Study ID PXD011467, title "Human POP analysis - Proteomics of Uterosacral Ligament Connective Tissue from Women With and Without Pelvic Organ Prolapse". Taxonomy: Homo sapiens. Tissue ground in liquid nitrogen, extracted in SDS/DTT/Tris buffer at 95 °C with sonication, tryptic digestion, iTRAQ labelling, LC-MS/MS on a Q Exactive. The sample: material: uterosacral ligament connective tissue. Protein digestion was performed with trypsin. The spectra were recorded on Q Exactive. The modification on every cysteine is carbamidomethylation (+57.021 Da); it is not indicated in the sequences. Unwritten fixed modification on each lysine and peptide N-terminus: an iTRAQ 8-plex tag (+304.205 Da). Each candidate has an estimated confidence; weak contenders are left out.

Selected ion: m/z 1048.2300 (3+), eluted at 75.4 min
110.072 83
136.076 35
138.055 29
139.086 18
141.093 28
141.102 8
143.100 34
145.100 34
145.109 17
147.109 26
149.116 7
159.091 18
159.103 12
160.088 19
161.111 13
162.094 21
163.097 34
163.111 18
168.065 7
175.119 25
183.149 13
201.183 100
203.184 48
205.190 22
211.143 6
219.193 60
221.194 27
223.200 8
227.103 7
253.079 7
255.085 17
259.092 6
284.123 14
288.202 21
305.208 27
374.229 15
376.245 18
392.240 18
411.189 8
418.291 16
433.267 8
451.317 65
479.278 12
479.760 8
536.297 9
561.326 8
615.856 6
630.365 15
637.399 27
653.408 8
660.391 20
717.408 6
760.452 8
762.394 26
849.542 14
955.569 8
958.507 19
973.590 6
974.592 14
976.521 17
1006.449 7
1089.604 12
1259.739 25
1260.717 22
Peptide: AGQVVTIWAAGAGATHSPPTDLVWK via the M+1 peak
Assignment confidence: about even
Precursor neutral mass: 3141.668 Da (M+1 peak)
Peak labels: 110.072 imm(H), 159.091 imm(W), 305.208 whole tag, 376.245 b1, 433.267 b2, 451.317 y1, 561.326 b3, 630.365 y8++, 637.399 y2, 660.391 b4, 849.542 y4, 955.569 b7-H2O, 973.590 b7, 974.592 b7 iso1, 1089.604 b20++, 1259.739 y8